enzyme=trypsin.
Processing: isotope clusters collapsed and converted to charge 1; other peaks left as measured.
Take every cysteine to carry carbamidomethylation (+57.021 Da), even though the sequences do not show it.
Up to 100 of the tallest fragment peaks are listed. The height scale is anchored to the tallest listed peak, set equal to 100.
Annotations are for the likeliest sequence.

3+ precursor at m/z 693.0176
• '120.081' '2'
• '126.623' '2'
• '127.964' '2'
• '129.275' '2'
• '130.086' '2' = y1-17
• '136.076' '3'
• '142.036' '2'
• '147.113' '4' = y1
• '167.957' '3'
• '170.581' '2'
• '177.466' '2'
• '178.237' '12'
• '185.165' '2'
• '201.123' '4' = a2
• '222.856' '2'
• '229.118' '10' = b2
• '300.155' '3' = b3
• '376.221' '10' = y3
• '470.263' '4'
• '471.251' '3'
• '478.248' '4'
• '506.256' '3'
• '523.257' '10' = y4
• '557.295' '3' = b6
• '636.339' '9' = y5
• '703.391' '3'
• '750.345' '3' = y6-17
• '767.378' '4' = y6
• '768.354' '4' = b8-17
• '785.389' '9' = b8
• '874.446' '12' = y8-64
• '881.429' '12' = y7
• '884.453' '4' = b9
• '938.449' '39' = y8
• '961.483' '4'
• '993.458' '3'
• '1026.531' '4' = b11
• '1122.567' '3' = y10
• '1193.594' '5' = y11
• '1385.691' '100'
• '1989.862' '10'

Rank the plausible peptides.
1. LDATGVNNVAALGNMIM[Oxidation]TQK | 99%

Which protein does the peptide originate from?
Mini-chromosome maintenance complex-binding protein (LOC113497739, A0A7E5VY71, Trichoplusia ni), residues 429 to 448 (shared; other genes: 1).

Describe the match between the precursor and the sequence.
The calculated m/z is 693.0187, so the error is -1.6 ppm.

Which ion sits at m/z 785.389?
Peak at m/z 785.389, assigned b8: the first 8 residues (LDATGVNN), charge 1+.

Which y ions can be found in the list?
y1, y3, y4, y5, y6, y7, y8, y10 and y11.